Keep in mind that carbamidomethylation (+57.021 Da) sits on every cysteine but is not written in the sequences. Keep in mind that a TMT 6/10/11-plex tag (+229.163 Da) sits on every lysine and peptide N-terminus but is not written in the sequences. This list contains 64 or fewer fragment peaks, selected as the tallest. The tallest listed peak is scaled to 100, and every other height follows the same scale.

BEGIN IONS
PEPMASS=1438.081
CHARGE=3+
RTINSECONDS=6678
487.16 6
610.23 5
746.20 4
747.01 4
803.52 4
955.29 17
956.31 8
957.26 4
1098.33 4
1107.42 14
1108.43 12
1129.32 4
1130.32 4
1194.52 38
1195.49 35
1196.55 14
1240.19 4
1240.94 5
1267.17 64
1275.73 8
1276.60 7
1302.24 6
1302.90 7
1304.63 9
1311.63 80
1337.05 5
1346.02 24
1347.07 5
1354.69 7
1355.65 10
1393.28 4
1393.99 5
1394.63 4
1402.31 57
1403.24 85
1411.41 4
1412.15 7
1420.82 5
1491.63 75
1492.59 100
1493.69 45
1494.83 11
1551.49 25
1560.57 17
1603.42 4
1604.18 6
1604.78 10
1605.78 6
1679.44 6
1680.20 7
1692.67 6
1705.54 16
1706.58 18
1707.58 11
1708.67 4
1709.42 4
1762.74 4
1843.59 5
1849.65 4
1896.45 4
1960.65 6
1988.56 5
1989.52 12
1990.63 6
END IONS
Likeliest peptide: EQPGNTVSSGQEDFPSVLFETAASLPSLSPLSTVSFK (probable, 90%)
PTMs: only the fixed ones
Elemental formula: C187[13C]8H305N43[15N]2O64
Monoisotopic mass: 4311.2204 Da
Matched intensity: 38%
Backbone bonds with an ion: 11 of 36
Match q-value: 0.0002
Order not fixed by the main ion series: E1-Q2, P3-V7, G10-F14, P15-A22, A23-S24, S27-L28, P30-V34, S35-K37
Matched peaks: 487.16 (b2+), 610.23 (y3+), 746.20 (y12++), 955.29 (b7+), 956.31 (b7+ M+1), 1107.42 (y8+), 1108.43 (y8+ M+1), 1129.32 (b9+), 1194.52 (y9+), 1195.49 (y9+ M+1), 1304.63 (y23++), 1346.02 (b24-H2O++ or b24-NH3++), 1354.69 (b24++), 1394.63 (y11+), 1402.31 (b25-H2O++), 1491.63 (y12+), 1604.78 (y13+), 1605.78 (y13+ M+1), 1679.44 (y30++), 1705.54 (b14+), 1706.58 (b14+ M+1), 1762.74 (y15+)

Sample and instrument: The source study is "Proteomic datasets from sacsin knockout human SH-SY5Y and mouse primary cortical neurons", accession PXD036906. The sample analysed here came from Mus musculus. The study asks how loss of sacsin, the protein mutated in the inherited cerebellar ataxia ARSACS, causes cellular deficits. Sacsin knockout and wild type human SH-SY5Y cells and mouse primary cortical neurons were profiled by proteome, phosphoproteome, kinome and surfaceome analyses. The single run here is a TMT-multiplexed primary neuron proteome search result that combines both genotypes. Protein digestion was performed with trypsin. The peptide ions were fragmented by CID. Fragment m/z values are accurate only to about 0.5.